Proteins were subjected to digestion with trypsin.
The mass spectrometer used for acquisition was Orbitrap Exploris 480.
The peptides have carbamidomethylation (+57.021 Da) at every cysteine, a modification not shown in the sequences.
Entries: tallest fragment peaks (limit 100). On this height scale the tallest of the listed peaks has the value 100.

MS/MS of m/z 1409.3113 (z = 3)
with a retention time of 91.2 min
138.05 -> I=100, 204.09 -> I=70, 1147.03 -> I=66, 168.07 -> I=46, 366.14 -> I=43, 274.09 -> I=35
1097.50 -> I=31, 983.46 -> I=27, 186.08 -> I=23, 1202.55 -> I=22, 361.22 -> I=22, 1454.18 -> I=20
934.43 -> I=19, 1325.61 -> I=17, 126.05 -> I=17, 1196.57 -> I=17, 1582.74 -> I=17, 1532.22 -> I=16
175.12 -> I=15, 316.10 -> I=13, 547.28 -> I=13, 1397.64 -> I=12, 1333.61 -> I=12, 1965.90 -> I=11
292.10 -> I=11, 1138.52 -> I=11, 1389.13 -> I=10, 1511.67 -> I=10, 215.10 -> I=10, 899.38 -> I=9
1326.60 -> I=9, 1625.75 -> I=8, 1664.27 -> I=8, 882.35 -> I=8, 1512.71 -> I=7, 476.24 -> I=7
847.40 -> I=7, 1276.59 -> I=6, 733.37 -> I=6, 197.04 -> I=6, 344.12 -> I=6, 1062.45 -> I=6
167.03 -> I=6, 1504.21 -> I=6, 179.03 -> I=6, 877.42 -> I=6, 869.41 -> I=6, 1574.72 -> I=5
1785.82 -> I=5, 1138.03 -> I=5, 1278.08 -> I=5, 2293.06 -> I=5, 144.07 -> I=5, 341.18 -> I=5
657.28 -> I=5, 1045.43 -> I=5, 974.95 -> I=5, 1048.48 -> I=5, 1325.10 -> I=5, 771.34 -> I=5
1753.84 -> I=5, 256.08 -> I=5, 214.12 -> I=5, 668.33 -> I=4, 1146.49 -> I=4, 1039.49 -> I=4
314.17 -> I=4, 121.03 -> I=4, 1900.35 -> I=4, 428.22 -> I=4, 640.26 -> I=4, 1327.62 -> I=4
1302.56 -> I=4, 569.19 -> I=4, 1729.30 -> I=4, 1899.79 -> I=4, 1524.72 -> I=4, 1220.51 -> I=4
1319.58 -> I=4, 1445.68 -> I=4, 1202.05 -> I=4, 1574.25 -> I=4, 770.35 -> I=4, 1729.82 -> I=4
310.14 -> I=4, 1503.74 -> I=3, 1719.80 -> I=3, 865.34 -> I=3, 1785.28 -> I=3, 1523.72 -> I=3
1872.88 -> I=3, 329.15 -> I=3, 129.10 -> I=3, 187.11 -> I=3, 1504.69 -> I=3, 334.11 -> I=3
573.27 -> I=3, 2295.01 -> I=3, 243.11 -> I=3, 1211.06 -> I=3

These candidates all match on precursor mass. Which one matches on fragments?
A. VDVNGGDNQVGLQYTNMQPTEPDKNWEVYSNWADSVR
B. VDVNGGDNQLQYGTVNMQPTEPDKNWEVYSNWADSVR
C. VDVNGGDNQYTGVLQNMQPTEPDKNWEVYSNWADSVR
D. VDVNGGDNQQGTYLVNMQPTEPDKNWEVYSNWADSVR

VDVNGGDNQYTGVLQNMQPTEPDKNWEVYSNWADSVR, labeled C.

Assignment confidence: very high, 99%
Ions assigned:
- y(1)+, 175.12
- a(2)+, 187.11
- int(VN), 214.12
- b(2)+, 215.10
- int(NQ), 243.11
- b(3)+, 314.17
- int(DVN), 329.15
- int(PDK), 341.18
- int(NGGD), 344.12
- y(3)+, 361.22
- b(4)+, 428.22
- y(4)+, 476.24
- y(5)+, 547.28
- b(7)-NH3+, 640.26
- b(7)+, 657.28
- int(PTEPDK), 668.33
- y(6)+, 733.37
- int(PDKNWE), 770.35
- y(7)+, 847.40
- y(14)++, 877.42
- b(9)-NH3+, 882.35
- b(9)+, 899.38
- y(8)+, 934.43
- y(16)-NH3++, 974.95
- y(16)++, 983.46
- b(10)-NH3+, 1045.43
- b(10)+, 1062.45
- y(9)+, 1097.50
- y(19)-H2O++, 1138.03
- y(19)-NH3++, 1138.52
- y(19)++, 1147.03
- y(10)+, 1196.57
- y(20)-H2O++, 1202.05
- y(20)-NH3++, 1202.55
- y(20)++, 1211.06
- b(12)+, 1220.51
- y(21)++, 1276.59
- b(13)-NH3+, 1302.56
- b(13)+, 1319.58
- y(22)-NH3++, 1325.10
- y(11)+, 1325.61
- y(22)++, 1333.61
- y(23)-NH3++, 1389.13
- y(23)++, 1397.64
- y(24)-NH3++, 1445.68
- y(24)++, 1454.18
- y(26)-NH3++, 1523.72
- y(26)++, 1532.22
- y(27)-NH3++, 1574.25
- y(27)++, 1582.74
- y(13)+, 1625.75
- y(28)++, 1664.27
- y(29)-NH3++, 1719.80
- y(14)+, 1753.84
- y(16)+, 1965.90
- y(19)+, 2293.06